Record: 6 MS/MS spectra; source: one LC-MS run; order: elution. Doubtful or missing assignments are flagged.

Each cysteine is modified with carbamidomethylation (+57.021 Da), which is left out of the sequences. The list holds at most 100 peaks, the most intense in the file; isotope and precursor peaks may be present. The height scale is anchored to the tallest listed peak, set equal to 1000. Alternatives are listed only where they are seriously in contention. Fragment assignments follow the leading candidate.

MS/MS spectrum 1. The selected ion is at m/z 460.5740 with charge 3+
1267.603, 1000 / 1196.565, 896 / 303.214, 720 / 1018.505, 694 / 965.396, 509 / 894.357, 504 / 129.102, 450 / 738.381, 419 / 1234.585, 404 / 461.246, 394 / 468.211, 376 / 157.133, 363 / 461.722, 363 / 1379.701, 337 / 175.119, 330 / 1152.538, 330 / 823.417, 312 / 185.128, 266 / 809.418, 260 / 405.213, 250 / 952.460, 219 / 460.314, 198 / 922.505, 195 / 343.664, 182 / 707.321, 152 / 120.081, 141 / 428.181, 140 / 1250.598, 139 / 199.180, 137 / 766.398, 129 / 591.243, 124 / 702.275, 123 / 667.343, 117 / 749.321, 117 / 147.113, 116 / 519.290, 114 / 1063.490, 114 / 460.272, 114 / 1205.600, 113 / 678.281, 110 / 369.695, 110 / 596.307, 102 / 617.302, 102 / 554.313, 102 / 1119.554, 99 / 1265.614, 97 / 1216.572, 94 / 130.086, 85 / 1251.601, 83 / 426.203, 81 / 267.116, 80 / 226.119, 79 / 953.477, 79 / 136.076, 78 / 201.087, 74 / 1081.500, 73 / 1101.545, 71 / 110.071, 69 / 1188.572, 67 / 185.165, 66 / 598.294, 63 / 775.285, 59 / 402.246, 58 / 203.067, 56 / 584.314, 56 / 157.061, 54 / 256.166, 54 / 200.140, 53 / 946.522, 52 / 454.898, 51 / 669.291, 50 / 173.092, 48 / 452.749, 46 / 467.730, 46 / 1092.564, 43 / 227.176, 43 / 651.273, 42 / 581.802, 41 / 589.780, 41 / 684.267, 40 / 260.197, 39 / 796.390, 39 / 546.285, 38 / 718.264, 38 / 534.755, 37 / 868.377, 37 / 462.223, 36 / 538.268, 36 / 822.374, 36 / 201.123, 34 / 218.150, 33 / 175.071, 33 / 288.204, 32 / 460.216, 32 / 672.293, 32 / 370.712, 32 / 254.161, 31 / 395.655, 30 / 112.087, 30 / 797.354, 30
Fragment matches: -
Proposed peptides: unknown
Some peaks fit a peptide that may have been co-isolated: ILAEEGPDHNKR/3 at m/z 460.24, with y1 175.119, b2 227.176, y2 303.214, y4 554.313, y6 766.398, y7 823.417, y8 952.460, y9 1081.500, y10 1152.538

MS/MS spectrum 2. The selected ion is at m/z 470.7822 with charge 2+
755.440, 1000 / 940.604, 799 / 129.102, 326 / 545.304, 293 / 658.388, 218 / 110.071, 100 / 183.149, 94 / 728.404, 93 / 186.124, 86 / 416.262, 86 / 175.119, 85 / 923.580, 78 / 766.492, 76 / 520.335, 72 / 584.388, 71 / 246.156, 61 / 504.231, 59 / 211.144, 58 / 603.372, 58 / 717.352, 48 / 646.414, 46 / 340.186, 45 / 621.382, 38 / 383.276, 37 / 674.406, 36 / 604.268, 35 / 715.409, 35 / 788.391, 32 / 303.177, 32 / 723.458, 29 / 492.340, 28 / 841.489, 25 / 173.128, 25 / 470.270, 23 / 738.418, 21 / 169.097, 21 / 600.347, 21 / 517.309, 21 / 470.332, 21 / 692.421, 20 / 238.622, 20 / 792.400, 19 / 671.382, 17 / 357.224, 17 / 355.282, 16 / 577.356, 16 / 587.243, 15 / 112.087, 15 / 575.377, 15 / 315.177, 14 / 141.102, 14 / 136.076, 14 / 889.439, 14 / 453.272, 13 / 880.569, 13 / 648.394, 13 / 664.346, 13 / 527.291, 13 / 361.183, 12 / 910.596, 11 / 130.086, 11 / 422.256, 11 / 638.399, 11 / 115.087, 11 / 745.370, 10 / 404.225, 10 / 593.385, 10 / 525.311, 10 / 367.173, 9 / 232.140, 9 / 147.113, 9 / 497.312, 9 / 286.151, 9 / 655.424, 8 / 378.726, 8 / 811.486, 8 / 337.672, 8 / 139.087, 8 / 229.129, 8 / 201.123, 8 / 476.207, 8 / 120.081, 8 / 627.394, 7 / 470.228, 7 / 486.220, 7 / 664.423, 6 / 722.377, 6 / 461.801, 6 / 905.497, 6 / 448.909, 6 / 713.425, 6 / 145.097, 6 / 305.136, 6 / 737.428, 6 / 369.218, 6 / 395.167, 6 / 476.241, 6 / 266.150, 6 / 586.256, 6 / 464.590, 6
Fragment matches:
mz,ion
112.087,imm R-NH3
169.097,b2-NH3
175.119,y1
183.149,PL-CO internal
186.124,b2
211.144,PL internal
232.140,y2
266.150,b3-NH3
286.151,y3-NH3
303.177,y3
340.186,PLE internal
369.218,y7-H2O^2+
416.262,y4
453.272,PLEI internal
527.291,y5-H2O
545.304,y5
658.388,y6
737.428,y7-H2O
738.418,y7-NH3
755.440,y7
Proposed peptides:
  GKPLEIAGR, probability 0.99
Likely interfering peptide: RIIHTALQDDAR/3 at m/z 470.26, with y2 246.156, y3 361.183, b3 383.276, y4 476.207, b4 520.335, y5 604.268, b5 621.382, b6 692.421, y6 717.352, y7 788.391, y8 889.439

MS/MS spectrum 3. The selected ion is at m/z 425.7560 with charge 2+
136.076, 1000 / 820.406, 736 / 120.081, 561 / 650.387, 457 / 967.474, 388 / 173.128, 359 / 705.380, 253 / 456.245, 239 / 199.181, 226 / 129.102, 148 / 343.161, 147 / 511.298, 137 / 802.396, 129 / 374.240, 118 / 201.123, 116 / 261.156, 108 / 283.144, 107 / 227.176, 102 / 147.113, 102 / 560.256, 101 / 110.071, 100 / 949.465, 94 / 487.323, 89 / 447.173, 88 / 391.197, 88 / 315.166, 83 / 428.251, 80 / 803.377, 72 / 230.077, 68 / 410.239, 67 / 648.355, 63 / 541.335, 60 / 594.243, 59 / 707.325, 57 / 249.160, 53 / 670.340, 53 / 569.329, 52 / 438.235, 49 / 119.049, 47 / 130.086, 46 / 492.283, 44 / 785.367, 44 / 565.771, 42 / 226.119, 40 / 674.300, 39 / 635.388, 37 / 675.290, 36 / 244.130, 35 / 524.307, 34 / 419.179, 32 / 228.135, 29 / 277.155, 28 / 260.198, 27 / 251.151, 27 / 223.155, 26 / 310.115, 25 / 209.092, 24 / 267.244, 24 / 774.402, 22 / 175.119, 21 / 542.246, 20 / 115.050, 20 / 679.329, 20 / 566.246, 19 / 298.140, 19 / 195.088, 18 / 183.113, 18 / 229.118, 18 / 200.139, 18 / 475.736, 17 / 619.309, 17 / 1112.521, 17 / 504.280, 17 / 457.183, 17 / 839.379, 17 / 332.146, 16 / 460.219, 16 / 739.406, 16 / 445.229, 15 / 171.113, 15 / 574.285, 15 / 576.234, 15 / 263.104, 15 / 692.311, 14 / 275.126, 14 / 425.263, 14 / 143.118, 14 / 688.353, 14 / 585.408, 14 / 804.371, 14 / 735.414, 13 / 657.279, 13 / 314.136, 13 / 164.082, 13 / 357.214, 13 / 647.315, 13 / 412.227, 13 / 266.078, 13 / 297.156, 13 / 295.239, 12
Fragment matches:
mz,ion
129.102,y1-H2O
130.086,y1-NH3
136.076,imm Y
147.113,y1
173.128,a2
183.113,b2-H2O
201.123,b2
260.198,y2
357.214,y3-NH3
374.240,y3
391.197,YIN internal
487.323,y4
504.280,LYIN internal
574.285,b5-NH3
650.387,y5
Proposed peptides:
  SLYINIK, probability 0.95

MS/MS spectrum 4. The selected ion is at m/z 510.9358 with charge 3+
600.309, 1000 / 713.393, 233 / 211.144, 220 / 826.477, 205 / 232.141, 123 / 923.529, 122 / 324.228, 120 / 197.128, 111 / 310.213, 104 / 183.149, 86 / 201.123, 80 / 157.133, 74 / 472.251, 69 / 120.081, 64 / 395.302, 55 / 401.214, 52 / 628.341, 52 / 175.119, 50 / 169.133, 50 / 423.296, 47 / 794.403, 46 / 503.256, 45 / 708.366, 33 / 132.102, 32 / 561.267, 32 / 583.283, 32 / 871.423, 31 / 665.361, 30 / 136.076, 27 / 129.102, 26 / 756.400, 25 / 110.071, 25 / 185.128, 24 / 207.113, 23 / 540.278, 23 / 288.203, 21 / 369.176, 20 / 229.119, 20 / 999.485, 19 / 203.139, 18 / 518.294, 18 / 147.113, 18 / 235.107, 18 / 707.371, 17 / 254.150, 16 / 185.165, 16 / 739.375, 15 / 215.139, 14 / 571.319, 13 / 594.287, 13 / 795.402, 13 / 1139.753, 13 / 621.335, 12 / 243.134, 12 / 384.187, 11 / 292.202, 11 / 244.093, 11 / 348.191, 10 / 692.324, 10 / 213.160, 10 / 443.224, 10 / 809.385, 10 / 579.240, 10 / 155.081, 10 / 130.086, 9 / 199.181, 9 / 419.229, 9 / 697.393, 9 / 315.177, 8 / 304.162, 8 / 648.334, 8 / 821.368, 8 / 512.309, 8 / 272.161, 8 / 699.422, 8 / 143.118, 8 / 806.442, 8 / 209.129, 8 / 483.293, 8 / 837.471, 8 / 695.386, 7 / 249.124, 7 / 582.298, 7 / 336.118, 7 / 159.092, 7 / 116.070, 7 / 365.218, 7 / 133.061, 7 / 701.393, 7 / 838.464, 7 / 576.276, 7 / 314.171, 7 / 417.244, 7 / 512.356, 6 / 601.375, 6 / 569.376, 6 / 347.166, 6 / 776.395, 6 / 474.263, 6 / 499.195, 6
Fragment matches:
mz,ion
120.081,imm F
157.133,a2
175.119,y1
185.128,b2
254.150,b3-H2O
272.161,b3
304.162,y2
384.187,y3-NH3
401.214,y3
419.229,b4
472.251,y4
571.319,y5
628.341,y6
739.375,y7-NH3
756.400,y7
871.423,y8
999.485,y9
Proposed peptides:
  AISFLQDQGVAPER, probability 0.90

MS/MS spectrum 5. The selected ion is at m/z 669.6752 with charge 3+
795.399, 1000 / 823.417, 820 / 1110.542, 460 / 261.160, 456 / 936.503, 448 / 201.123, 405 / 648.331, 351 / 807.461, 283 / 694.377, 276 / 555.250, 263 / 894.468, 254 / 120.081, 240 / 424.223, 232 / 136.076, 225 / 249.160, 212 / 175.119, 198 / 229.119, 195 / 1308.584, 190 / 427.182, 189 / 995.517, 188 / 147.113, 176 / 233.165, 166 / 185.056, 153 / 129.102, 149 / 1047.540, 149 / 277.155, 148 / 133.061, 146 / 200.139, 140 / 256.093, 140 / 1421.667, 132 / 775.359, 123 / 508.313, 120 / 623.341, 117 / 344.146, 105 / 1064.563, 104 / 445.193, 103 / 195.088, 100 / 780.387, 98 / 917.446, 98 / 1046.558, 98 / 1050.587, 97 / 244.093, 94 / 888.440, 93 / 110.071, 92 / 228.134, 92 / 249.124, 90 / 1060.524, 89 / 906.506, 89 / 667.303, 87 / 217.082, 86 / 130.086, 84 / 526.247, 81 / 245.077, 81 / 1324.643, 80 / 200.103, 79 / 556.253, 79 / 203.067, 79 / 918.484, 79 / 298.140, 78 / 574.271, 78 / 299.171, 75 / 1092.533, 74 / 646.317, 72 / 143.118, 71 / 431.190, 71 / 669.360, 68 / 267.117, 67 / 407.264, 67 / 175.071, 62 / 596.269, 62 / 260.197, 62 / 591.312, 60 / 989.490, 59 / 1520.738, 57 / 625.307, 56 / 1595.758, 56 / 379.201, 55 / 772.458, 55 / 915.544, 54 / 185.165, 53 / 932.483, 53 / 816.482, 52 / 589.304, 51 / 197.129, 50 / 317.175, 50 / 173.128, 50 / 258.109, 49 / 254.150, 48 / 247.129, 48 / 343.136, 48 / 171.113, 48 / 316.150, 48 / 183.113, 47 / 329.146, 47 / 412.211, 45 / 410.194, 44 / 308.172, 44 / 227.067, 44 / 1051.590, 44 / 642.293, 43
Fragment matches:
mz,ion
110.071,imm H
175.119,y1
299.171,b4
412.211,y7^2+
589.304,y5
780.387,b9-H2O
823.417,y7
918.484,y8-H2O
936.503,y8
1324.643,y11
1520.738,y13-H2O
1595.758,y14
Proposed peptides:
  AGLGIGDVDCLIPHQANTR, probability 0.90
Likely interfering peptide: DSAQELADTFIK/2 at m/z 669.33, with y1 147.113, b2 203.067, y2 260.197, y3 407.264, y4 508.313, y5 623.341, y6 694.377, y7 807.461, y9 1064.563

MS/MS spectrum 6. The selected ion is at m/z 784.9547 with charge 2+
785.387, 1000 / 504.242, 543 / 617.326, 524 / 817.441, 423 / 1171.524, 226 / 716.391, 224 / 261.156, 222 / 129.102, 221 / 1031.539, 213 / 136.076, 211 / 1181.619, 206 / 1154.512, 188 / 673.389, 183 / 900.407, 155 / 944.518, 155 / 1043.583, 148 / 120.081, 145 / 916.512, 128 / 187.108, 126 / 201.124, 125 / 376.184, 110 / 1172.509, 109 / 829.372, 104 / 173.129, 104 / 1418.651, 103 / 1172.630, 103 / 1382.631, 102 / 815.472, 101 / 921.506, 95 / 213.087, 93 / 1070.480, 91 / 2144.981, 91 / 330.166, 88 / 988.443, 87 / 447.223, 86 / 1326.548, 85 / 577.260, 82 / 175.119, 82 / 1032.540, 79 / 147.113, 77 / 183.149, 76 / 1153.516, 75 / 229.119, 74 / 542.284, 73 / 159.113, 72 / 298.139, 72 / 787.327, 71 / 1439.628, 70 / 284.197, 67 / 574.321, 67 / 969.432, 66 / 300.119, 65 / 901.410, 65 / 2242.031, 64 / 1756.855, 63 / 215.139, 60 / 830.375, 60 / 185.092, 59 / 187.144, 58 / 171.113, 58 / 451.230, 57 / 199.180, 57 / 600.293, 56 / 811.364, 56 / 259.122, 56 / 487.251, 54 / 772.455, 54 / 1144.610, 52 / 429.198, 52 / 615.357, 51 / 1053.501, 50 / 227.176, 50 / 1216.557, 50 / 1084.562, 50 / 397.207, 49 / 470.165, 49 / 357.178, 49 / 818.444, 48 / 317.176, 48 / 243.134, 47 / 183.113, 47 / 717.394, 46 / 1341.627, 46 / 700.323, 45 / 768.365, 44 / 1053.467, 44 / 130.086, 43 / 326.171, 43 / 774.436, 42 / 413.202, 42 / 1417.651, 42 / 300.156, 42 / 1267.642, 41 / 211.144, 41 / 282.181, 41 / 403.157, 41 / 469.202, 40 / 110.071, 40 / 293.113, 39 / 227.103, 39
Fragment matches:
mz,ion
171.113,b2
175.119,y1
284.197,b3
615.357,y6
815.472,y8
944.518,y9
1043.583,y10
1172.630,y11
Proposed peptides:
  GLLLEVESLQGAAIR, probability 0.90

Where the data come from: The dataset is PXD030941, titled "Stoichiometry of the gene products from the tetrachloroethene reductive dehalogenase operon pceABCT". enzyme=trypsin. Spectra were acquired on Orbitrap Exploris 480.